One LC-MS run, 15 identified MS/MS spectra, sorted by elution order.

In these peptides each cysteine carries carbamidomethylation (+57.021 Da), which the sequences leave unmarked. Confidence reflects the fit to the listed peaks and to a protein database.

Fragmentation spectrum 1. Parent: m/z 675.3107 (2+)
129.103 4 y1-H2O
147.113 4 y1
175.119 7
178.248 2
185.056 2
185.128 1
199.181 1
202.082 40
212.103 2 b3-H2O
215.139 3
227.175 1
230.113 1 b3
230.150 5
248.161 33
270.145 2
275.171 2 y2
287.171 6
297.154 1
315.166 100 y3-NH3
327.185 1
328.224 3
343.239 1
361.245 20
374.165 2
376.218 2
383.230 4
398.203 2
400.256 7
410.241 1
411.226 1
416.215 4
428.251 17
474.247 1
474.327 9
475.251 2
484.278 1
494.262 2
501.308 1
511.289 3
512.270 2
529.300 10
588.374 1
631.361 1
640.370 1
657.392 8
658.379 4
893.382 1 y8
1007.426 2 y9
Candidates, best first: {"ASALNDCASQGQK": 0.90}
Formula: C52H88N18O22S
Precursor mass error: +2.0 ppm
Share of listed intensity explained: 35%
Bonds covered: 5 of 12
Protein match: MobA-like NTP transferase domain-containing protein (Moth_0074, Q2RMC6)

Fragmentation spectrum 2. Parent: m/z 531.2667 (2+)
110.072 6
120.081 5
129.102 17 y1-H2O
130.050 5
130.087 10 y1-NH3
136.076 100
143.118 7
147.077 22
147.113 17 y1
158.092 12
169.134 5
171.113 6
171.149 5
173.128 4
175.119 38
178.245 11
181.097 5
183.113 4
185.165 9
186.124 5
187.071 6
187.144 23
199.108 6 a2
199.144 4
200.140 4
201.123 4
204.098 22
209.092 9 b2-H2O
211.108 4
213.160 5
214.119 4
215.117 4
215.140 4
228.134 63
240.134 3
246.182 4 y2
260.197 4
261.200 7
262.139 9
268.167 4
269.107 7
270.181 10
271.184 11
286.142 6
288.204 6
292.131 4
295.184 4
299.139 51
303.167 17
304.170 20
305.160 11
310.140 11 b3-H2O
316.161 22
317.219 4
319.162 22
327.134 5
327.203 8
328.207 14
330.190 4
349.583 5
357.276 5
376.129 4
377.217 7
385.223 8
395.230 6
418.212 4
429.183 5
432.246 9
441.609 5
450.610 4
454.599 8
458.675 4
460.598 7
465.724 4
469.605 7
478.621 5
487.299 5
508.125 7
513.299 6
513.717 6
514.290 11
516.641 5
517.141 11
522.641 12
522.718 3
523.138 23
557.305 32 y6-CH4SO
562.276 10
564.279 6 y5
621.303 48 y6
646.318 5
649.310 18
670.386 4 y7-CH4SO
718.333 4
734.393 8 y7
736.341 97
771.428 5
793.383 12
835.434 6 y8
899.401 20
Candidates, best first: {"EPTIGGNM(ox)VK": 0.90}
Formula: C44H76N12O16S
Precursor mass error: -3.2 ppm
Share of listed intensity explained: 15%
Bonds covered: 6 of 9
Likely also present: YYSSGMQAR (2+, m/z 531.74): y1 at 175.119, b2 at 327.134, y5 at 562.276, y6 at 649.310, y7 at 736.341, y8 at 899.401

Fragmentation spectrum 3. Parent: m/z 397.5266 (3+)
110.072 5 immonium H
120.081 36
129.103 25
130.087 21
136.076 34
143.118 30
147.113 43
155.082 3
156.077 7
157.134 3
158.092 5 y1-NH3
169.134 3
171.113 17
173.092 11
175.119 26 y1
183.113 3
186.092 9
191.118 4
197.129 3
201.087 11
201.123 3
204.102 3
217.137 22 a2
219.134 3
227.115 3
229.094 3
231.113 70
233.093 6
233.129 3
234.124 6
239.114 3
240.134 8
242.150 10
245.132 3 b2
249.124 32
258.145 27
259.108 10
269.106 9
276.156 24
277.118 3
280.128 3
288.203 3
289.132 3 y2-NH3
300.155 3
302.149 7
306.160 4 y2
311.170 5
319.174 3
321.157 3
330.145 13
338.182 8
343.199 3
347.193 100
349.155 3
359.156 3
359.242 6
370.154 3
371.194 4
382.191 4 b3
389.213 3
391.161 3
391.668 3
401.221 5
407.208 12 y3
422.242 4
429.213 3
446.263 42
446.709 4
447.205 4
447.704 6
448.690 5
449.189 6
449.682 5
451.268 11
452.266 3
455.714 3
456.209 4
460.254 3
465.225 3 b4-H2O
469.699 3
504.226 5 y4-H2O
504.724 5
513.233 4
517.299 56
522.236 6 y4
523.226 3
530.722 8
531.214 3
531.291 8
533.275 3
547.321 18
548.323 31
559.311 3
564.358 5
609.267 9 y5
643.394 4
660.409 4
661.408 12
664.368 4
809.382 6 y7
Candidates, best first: {"LMHTVSDTMR": 0.90}
Formula: C48H83N15O16S2
Precursor mass error: -0.3 ppm
Share of listed intensity explained: 10%
Bonds covered: 7 of 9

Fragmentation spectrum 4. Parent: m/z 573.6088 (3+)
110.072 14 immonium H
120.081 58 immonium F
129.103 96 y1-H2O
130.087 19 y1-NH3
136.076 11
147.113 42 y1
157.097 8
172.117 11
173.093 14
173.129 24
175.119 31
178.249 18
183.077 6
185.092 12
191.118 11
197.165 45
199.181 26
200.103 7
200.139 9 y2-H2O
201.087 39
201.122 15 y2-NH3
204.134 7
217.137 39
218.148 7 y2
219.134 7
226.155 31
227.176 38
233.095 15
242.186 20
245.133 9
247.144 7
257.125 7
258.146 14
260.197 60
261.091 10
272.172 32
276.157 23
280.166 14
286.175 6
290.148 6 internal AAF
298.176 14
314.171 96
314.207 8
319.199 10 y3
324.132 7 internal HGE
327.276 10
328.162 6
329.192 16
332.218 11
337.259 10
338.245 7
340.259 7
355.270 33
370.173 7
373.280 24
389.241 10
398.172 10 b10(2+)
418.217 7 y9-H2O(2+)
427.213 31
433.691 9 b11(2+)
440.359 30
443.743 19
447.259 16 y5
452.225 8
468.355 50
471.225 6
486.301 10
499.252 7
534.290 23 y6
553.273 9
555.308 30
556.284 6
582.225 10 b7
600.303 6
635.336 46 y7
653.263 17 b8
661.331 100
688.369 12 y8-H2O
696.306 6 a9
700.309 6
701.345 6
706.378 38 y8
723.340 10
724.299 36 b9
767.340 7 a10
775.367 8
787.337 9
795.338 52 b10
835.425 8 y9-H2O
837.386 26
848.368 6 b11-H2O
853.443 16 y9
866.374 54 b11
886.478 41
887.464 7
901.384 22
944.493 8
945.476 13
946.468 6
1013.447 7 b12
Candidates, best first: {"GGGSHGEAAAAFATSGATAK": 0.99}
Formula: C71H111N23O27
Precursor mass error: +1.5 ppm
Share of listed intensity explained: 33%
Bonds covered: 12 of 19

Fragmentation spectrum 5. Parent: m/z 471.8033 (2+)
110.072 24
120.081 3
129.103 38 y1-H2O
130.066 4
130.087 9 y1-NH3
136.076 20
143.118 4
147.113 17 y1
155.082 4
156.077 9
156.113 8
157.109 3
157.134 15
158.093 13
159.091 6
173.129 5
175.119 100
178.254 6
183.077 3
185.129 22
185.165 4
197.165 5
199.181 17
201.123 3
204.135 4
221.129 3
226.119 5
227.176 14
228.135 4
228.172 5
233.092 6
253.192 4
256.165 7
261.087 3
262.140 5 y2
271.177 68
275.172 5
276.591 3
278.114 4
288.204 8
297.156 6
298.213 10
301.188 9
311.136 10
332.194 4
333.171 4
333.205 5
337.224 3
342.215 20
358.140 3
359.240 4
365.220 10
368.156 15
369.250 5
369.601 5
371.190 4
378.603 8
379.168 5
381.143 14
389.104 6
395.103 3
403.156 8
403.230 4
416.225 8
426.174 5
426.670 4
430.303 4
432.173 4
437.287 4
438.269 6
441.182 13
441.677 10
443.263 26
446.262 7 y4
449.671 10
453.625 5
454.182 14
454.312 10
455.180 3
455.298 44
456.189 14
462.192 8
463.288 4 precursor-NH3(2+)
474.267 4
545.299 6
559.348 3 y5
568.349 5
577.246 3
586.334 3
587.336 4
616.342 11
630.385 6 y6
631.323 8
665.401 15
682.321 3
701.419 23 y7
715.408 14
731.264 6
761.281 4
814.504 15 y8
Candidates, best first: {"KLAAILADK": 0.90}
Formula: C43H79N11O12
Precursor mass error: +1.1 ppm
Share of listed intensity explained: 13%
Bonds covered: 7 of 8

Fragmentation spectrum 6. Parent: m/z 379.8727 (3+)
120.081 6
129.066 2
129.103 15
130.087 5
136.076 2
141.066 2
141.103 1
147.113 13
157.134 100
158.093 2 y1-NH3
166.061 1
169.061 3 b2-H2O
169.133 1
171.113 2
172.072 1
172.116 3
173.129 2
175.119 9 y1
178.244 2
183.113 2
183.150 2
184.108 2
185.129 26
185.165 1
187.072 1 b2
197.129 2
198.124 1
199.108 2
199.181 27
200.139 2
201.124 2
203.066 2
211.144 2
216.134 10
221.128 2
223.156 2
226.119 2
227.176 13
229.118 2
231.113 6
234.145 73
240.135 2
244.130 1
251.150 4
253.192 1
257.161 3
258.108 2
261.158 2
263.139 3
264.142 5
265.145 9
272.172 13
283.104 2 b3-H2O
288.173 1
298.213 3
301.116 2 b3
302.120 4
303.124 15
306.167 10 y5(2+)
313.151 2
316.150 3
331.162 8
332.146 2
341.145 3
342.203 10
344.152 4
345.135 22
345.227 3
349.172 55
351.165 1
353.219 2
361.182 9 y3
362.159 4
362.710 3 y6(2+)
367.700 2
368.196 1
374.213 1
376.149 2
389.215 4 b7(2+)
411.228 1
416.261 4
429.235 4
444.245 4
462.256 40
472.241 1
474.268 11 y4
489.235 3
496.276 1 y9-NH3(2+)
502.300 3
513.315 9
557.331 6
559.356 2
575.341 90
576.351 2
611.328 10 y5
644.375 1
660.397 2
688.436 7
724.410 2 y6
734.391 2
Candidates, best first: {"EGNIIHLGER": 0.90}
Formula: C48H80N16O16
Precursor mass error: +2.1 ppm
Share of listed intensity explained: 9%
Bonds covered: 7 of 9

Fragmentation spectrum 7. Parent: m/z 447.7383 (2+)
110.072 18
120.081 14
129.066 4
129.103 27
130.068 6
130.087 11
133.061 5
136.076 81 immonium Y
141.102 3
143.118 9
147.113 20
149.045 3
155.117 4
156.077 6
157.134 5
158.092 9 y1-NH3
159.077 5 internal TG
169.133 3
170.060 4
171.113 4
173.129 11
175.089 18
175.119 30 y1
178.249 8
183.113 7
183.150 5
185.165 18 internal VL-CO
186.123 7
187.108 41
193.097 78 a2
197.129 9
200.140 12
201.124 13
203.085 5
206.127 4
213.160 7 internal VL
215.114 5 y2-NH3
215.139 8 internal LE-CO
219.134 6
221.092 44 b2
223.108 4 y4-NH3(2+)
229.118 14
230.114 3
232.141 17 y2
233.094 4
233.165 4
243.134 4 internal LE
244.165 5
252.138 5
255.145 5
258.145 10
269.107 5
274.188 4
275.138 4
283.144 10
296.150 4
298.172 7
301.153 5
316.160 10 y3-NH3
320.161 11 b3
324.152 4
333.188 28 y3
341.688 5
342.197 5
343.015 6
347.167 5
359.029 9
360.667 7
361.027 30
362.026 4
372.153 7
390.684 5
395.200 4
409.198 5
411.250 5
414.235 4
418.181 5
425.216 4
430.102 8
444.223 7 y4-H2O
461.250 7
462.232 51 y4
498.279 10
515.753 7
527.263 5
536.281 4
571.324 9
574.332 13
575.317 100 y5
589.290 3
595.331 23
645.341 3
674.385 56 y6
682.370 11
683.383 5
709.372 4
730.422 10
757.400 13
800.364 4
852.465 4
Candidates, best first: {"GYVLETGR": 0.99}
Formula: C39H63N11O13
Precursor mass error: +1.5 ppm
Share of listed intensity explained: 47%
Bonds covered: 6 of 7

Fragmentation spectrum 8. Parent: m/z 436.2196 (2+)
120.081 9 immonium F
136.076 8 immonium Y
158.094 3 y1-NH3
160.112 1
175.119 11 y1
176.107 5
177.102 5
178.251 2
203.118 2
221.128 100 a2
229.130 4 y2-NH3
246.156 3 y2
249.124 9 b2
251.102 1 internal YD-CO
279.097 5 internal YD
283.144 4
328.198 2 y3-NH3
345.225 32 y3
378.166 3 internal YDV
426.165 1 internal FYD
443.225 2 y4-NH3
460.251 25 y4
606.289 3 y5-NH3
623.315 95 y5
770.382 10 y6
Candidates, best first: {"TFYDVAR": 0.99}
Formula: C40H58N10O12
Precursor mass error: +1.2 ppm
Share of listed intensity explained: 95%
Bonds covered: 6 of 6
Protein match: Isocitrate dehydrogenase (NADP) (Moth_0993, Q2RJT1)

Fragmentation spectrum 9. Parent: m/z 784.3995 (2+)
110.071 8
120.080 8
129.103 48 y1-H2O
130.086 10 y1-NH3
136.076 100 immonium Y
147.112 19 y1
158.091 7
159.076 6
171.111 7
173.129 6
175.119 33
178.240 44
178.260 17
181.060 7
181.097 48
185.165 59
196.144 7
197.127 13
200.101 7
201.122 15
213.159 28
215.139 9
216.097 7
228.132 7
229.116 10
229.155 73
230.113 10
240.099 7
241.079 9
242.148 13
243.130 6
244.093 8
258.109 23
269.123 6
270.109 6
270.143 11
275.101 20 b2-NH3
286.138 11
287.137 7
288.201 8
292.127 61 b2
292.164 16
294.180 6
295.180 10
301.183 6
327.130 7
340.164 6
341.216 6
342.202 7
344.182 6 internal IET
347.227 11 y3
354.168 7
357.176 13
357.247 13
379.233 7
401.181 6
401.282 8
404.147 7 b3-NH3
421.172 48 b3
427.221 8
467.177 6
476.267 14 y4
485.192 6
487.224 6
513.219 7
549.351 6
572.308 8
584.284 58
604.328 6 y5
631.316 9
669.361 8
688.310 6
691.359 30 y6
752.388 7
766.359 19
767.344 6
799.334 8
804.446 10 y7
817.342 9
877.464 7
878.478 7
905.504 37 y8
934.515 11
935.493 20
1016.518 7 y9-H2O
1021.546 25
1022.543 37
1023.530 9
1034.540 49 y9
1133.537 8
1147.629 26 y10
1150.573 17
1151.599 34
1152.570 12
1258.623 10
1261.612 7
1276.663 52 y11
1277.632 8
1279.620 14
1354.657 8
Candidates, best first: {"YQEIETLSQESLK": 0.99}
Formula: C68H110N16O26
Precursor mass error: +4.3 ppm
Share of listed intensity explained: 34%
Bonds covered: 10 of 12

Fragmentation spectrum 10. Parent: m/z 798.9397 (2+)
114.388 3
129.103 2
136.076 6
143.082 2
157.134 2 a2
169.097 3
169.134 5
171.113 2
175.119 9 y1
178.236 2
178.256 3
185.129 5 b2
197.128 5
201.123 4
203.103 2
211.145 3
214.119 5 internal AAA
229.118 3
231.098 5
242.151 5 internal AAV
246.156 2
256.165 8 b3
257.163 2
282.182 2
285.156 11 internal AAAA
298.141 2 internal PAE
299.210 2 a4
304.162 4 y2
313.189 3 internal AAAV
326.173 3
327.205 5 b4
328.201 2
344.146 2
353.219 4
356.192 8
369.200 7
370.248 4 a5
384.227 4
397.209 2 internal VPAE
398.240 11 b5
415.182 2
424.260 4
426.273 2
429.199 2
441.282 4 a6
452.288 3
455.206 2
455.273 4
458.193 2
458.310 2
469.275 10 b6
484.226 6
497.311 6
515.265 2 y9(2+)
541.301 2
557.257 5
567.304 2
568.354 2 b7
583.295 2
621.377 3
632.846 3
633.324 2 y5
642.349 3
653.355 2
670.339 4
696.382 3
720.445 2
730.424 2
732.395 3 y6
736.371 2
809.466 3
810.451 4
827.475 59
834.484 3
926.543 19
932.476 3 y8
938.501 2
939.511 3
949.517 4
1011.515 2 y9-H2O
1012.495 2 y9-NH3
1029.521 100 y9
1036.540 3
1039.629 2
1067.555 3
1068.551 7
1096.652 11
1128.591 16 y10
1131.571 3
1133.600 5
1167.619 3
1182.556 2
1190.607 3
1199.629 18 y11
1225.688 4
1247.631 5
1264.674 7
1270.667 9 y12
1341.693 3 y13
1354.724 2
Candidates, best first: {"LAAAAAVPAEVSLEER": 0.90}
Formula: C69H117N19O24
Precursor mass error: +8.1 ppm
Share of listed intensity explained: 45%
Bonds covered: 11 of 15

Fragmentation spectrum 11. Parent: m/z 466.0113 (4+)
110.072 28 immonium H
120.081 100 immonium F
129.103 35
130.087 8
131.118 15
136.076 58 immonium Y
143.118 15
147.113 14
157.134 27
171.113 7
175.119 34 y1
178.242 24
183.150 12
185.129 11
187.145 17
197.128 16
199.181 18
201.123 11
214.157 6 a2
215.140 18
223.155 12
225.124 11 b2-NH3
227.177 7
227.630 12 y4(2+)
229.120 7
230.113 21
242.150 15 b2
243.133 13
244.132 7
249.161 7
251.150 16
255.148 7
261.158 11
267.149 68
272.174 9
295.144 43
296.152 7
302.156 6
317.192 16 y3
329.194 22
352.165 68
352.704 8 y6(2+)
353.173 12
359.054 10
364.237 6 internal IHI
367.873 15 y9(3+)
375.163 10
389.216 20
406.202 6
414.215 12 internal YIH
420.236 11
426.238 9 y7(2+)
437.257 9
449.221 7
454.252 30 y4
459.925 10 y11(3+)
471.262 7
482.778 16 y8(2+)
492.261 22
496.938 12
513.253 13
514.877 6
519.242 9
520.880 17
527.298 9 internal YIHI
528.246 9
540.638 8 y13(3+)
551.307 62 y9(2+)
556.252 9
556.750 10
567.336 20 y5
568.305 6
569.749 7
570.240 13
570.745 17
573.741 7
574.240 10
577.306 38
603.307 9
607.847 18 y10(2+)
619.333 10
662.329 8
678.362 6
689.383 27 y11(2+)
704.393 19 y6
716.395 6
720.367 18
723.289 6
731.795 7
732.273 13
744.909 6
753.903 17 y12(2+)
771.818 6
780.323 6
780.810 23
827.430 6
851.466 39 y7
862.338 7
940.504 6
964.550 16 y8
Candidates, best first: {"LQLEYIHIFHLHAAR": 0.99}
Formula: C88H133N25O20
Precursor mass error: +0.1 ppm
Share of listed intensity explained: 38%
Bonds covered: 12 of 14

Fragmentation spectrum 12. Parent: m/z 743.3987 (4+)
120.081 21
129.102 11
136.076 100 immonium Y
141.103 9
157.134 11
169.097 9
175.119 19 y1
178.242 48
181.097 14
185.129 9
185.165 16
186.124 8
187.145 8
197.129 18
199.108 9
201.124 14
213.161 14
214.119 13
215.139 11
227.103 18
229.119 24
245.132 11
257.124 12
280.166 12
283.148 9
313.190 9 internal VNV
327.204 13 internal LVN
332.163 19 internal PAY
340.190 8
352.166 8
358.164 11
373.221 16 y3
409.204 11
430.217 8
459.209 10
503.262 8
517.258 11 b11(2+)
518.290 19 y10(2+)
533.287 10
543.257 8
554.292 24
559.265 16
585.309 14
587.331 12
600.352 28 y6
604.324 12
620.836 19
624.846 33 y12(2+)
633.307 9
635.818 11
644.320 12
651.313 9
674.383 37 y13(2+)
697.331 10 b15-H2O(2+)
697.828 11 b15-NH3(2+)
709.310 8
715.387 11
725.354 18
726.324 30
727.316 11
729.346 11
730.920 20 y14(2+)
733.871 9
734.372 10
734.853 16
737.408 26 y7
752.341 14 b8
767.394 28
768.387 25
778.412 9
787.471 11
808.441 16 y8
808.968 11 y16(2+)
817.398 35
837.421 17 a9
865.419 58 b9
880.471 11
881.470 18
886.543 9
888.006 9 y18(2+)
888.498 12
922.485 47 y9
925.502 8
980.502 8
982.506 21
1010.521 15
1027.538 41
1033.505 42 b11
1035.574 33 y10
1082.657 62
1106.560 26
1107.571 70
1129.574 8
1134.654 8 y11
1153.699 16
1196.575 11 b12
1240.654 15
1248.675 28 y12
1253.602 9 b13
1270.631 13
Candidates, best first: {"ANDVTHGGLPAYGTGVLVNVINAHGGLPTR": 0.99}
Formula: C130H208N40O40
Precursor mass error: +6.2 ppm
Share of listed intensity explained: 37%
Bonds covered: 17 of 29

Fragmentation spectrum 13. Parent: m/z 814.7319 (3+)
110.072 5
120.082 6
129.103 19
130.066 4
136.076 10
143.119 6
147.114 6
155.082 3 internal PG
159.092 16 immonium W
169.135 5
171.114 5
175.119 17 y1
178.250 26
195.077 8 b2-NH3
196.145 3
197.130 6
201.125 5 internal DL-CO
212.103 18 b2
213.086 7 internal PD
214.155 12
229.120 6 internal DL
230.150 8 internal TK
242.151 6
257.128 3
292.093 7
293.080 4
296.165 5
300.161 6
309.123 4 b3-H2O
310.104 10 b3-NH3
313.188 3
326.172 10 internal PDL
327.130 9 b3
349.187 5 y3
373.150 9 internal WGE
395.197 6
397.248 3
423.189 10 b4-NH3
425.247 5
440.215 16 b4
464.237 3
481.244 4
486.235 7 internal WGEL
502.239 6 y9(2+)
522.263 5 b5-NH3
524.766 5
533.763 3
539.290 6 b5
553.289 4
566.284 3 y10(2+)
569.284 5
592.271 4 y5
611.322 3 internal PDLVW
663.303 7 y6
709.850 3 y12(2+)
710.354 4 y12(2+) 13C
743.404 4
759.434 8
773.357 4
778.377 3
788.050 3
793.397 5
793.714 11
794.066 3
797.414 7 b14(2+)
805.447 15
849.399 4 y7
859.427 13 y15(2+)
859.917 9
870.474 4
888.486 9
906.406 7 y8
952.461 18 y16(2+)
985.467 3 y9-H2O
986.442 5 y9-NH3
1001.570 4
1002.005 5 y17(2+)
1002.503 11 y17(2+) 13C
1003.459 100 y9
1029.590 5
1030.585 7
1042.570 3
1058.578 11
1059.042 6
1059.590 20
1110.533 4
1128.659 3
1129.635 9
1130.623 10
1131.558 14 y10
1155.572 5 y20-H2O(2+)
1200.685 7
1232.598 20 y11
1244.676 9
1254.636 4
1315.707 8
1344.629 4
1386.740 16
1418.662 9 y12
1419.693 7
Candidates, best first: {"NPDLVWGELWTKPGWANESSR": 0.99}
Formula: C111H160N30O33
Precursor mass error: -1.0 ppm
Share of listed intensity explained: 52%
Bonds covered: 15 of 20
Likely also present: QIAANAGLEGSVIVER (2+, m/z 813.95): b2 at 242.151, b3 at 313.188, y7 at 759.434, y8 at 888.486, y9 at 1001.570

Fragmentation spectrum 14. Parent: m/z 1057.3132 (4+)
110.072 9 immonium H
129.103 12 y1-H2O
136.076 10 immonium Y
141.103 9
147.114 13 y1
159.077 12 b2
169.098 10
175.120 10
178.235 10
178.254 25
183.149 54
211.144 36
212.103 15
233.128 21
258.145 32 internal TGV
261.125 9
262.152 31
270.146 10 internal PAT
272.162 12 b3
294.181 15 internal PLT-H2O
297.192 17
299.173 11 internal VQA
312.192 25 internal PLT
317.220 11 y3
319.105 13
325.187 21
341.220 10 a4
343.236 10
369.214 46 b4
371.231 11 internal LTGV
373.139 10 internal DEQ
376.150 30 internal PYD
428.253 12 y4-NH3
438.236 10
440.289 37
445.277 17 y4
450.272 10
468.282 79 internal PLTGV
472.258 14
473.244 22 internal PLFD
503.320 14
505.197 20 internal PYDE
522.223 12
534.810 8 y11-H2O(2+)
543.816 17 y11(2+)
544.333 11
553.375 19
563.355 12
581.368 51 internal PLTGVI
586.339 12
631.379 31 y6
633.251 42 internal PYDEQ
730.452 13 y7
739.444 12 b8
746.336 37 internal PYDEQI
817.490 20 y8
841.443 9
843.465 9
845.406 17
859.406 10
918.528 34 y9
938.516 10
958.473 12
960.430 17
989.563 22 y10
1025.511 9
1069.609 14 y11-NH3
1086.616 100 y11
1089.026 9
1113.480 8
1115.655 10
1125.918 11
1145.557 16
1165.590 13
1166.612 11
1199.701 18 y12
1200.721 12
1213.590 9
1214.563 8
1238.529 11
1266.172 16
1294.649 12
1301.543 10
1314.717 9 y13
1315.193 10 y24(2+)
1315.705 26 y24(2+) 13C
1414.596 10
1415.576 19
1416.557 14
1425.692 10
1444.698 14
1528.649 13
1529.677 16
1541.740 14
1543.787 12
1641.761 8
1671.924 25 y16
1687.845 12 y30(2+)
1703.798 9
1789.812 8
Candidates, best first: {"TGIPLTGVIPYDEQIVDYDIHSKPLFDLPATSVSVQAVK": 0.90}
Formula: C194H305N45O60
Precursor mass error: +0.9 ppm
Share of listed intensity explained: 53%
Bonds covered: 18 of 38

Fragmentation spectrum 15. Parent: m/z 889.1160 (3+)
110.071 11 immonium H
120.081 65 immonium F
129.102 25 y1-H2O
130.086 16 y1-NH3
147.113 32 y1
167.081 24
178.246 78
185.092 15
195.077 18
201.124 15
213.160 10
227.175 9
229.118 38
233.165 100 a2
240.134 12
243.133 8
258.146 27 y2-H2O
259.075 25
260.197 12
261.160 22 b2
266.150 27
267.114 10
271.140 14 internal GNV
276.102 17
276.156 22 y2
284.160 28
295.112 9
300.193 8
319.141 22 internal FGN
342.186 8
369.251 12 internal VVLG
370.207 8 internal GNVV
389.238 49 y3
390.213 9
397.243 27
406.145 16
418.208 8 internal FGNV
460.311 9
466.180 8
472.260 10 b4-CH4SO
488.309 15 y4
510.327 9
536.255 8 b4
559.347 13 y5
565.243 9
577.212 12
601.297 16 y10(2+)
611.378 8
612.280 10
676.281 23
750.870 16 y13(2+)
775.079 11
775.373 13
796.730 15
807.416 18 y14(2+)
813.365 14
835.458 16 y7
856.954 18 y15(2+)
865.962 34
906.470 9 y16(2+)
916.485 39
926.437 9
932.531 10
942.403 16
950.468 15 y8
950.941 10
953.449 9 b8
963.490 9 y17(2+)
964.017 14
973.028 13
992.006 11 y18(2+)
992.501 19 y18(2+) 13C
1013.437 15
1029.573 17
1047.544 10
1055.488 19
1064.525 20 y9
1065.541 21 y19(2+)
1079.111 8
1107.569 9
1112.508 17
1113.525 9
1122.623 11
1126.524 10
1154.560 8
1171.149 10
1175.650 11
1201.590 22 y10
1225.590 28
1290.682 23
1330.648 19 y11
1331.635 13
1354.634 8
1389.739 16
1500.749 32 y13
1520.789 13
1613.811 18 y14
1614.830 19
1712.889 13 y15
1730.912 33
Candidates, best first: {"FIQM(ox)FGNVVLGIEHNDFEAVLEK": 0.99}
Formula: C122H185N29O36S
Precursor mass error: +0.1 ppm
Share of listed intensity explained: 43%
Bonds covered: 18 of 22

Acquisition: Source organism: Moorella thermoacetica ATCC 39073. Recorded for this sample: strain: ATCC 39073. Proteolytic enzyme: trypsin. Instrument: Orbitrap Fusion Lumos, HCD.